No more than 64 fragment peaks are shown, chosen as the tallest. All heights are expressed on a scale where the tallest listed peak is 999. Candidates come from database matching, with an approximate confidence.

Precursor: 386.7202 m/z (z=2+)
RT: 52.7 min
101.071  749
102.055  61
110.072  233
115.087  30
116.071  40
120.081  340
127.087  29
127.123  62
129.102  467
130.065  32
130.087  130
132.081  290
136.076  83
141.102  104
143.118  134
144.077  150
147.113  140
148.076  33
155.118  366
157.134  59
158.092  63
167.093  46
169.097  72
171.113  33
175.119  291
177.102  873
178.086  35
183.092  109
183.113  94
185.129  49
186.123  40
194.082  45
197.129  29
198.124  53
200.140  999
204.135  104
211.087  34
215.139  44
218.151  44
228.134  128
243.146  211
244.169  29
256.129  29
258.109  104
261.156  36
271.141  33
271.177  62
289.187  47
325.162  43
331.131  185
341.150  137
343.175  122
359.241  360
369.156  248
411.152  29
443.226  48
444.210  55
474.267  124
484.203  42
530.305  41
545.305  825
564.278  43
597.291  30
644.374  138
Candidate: [+57.0215]-AVADAIR [85%]
Calculated mass: 771.4239 Da
Error: +2.5 ppm
Explained intensity: 39%
Protein match: T-complex protein 1 subunit delta (CCT4, P50991)
Taxon: Homo sapiens
Measured neutral mass: 771.426 Da
Marked peaks:
200.14  a2
545.31  y5
101.07  a1
359.24  y3
175.12  y1
644.37  y6
228.13  b2
474.27  y4
258.11  int(ADA)
158.09  y1-NH3
271.18  a3

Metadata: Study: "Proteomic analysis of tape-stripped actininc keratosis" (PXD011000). Origin (species): Homo sapiens. Experimental condition: material: skin stratum corneum (tape strip); clinical group: actinic keratosis lesion. Proteins were digested with trypsin. Note that the data were acquired on Q Exactive with HCD fragmentation.